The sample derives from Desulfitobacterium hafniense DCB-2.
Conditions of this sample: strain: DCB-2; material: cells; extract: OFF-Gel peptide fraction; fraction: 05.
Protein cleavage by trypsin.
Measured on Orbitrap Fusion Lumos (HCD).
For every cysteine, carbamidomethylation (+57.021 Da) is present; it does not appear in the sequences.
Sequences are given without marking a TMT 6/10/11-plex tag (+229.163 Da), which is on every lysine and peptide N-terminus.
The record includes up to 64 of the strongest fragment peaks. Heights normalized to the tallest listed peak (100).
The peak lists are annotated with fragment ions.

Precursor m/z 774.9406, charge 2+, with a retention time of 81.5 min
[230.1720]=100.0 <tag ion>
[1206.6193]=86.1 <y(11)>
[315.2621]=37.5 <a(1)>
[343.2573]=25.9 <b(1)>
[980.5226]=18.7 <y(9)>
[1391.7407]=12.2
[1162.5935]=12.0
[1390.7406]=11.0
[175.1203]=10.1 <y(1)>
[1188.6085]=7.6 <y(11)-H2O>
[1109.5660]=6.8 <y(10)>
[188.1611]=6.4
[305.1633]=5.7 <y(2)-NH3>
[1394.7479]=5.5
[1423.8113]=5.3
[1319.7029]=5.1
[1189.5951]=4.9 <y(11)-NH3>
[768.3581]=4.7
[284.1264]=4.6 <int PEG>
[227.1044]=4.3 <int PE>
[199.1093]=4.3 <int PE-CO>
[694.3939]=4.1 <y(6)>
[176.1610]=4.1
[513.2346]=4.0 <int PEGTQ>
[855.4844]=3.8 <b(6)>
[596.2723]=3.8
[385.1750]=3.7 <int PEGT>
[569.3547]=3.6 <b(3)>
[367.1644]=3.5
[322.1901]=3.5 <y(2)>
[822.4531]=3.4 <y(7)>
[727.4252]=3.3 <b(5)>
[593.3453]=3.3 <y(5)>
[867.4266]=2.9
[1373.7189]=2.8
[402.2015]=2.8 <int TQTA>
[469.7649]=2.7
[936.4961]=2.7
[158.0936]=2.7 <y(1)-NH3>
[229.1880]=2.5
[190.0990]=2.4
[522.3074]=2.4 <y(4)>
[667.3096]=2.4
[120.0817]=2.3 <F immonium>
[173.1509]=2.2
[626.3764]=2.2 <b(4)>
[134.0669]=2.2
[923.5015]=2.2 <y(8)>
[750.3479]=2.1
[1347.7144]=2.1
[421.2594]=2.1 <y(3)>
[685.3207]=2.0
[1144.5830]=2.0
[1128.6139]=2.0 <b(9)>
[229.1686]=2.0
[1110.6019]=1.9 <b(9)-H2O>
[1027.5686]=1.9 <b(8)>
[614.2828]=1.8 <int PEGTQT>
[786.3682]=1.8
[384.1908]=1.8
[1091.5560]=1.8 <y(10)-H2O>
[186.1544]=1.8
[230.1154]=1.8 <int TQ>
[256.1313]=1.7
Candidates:
- IPEGTQTATVFR (very high, 99%)
Modified residues: only the fixed ones
Elemental formula: C66[13C]4H114N17[15N]O21
Calculated mass: 1547.8510 Da
Error: +10.1 ppm
Share of listed intensity explained: 77%
Measured neutral mass: 1547.867 Da
Residues whose order the peaks leave open: none